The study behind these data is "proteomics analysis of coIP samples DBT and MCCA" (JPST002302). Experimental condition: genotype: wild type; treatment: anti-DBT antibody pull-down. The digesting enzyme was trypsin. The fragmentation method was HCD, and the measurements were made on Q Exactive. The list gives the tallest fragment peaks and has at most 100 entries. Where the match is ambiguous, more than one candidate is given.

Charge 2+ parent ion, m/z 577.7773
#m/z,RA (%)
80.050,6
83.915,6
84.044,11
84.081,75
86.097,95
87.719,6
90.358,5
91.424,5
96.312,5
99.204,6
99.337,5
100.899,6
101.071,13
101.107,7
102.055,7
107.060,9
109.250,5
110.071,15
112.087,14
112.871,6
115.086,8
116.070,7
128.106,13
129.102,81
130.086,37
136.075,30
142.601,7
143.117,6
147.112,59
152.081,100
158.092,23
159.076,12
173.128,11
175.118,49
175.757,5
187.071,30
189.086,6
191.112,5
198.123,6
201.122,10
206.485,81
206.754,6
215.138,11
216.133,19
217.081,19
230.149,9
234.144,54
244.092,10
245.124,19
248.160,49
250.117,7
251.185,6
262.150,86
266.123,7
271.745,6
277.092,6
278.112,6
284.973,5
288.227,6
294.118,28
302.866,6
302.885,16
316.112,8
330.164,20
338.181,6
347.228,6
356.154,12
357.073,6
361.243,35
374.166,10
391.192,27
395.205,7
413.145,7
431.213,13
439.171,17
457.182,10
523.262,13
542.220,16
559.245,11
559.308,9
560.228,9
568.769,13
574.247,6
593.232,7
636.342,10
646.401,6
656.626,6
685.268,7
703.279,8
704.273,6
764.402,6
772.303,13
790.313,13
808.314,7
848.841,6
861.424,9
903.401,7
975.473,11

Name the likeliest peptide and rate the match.
[Acetyl]-HNYYTSISK
Confidence: 85%

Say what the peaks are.
84.081 [Imm-K-NH3] | 86.097 [Imm-L/I] | 101.107 [Imm-K] | 110.071 [Imm-H] | 129.102 [y1-H2O] | 130.086 [y1-NH3] | 136.075 [Imm-Y] | 147.112 [y1] | 152.081 [a1] | 216.133 [y2-H2O] | 234.144 [y2] | 266.123 [a2] | 277.092 [b2-NH3] | 294.118 [b2] | 347.228 [y3] | 439.171 [b3-H2O] | 457.182 [b3] | 542.220 [internal-NYYT] | 568.769 [precursor-H2O^2] | 703.279 [b5-H2O] | 790.313 [b6-H2O] | 808.314 [b6] | 861.424 [y7] | 903.401 [b7-H2O] | 975.473 [y8]

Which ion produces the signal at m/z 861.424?
m/z 861.424 is labelled y7, which refers to the last 7 residues (YYTSISK), charge 1+.